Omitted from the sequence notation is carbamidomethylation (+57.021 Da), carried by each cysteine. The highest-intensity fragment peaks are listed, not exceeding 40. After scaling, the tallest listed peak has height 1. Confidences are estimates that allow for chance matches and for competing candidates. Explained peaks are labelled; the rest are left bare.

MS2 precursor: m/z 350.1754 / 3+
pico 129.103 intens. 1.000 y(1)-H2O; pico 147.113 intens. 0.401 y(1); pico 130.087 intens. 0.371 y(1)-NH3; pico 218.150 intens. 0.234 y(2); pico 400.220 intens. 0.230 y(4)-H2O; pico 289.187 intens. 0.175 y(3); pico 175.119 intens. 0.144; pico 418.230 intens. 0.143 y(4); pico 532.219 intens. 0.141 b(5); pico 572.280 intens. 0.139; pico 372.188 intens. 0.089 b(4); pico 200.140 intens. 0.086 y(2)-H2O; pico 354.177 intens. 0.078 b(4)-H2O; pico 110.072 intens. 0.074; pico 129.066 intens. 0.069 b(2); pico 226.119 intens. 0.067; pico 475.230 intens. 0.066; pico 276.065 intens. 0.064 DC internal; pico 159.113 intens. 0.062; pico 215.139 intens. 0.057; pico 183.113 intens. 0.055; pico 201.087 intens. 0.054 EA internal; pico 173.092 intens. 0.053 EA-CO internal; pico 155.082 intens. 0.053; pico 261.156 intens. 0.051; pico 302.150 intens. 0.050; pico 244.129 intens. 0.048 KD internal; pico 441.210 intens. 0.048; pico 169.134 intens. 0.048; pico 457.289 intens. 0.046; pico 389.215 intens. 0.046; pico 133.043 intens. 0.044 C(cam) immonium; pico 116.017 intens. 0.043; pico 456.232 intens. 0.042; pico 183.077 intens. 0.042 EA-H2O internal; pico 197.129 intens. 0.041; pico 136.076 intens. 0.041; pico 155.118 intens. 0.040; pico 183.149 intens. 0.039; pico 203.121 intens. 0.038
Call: GAKDCVEAAK
Match probability: 0.99
PTMs: only the fixed ones; Molecular formula: C42H73N13O16S; Precursor mass error: +2.4 ppm; Intensity explained: 72%; Backbone bonds with an ion: 7 of 9; Protein: Vigilin (Hdlbp, Q8VDJ3); Position in protein: 851-860; Neutral mass: 1047.504 Da; Stretches of unproven order: G1-A2, K3-D4

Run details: The sample derives from Mus musculus. The sample: strain: C57BL/6J; material: isolated lung alveolar type 2 cells; genotype: wild type (WT/CreERT). Proteolysis: trypsin. Fragmentation by HCD; spectra measured on Q Exactive HF.